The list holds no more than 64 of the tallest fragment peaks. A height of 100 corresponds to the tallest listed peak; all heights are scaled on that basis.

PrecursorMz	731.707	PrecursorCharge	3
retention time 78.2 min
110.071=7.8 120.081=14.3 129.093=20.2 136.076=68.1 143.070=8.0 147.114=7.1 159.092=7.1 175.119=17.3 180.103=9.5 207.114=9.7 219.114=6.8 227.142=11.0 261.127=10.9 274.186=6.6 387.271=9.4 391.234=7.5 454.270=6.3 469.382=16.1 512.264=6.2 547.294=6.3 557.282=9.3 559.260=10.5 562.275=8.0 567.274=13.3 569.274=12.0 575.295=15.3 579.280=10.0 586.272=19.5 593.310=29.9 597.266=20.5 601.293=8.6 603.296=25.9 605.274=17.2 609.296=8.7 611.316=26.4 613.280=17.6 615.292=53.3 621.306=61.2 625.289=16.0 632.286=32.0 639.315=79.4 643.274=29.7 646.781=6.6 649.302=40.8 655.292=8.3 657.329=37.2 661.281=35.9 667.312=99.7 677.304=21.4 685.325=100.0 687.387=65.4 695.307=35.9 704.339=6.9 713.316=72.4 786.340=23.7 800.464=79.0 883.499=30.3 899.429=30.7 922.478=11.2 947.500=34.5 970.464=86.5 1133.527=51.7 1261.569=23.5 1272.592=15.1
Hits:
#1 SFVDHEALAYLM[+15.9949]LANDLVR - secure
PTMs: oxidation on M12 | Neutral mass: 2192.099 Da | Stretches of unproven order: S1-H5, E6-A7, A14-D16
Annotation:
110.071=7.8[H immonium] 120.081=14.3[F immonium] 129.093=20.2[none] 136.076=68.1[Y immonium] 143.070=8.0[none] 147.114=7.1[none] 159.092=7.1[none] 175.119=17.3[y1] 180.103=9.5[none] 207.114=9.7[a2] 219.114=6.8[none] 227.142=11.0[none] 261.127=10.9[none] 274.186=6.6[y2] 387.271=9.4[y3] 391.234=7.5[none] 454.270=6.3[none] 469.382=16.1[none] 512.264=6.2[none] 547.294=6.3[none] 557.282=9.3[none] 559.260=10.5[none] 562.275=8.0[none] 567.274=13.3[b10²⁺] 569.274=12.0[none] 575.295=15.3[none] 579.280=10.0[none] 586.272=19.5[b5] 593.310=29.9[none] 597.266=20.5[none] 601.293=8.6[none] 603.296=25.9[none] 605.274=17.2[none] 609.296=8.7[none] 611.316=26.4[none] 613.280=17.6[none] 615.292=53.3[none] 621.306=61.2[none] 625.289=16.0[none] 632.286=32.0[none] 639.315=79.4[none] 643.274=29.7[none] 646.781=6.6[none] 649.302=40.8[none] 655.292=8.3[none] 657.329=37.2[none] 661.281=35.9[none] 667.312=99.7[none] 677.304=21.4[none] 685.325=100.0[none] 687.387=65.4[y6] 695.307=35.9[none] 704.339=6.9[none] 713.316=72.4[none] 786.340=23.7[b7] 800.464=79.0[y7] 883.499=30.3[y8-CH4SO] 899.429=30.7[b8] 922.478=11.2[none] 947.500=34.5[y8] 970.464=86.5[b9] 1133.527=51.7[b10] 1261.569=23.5[none] 1272.592=15.1[none]

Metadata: Peptides were produced with trypsin as the protease.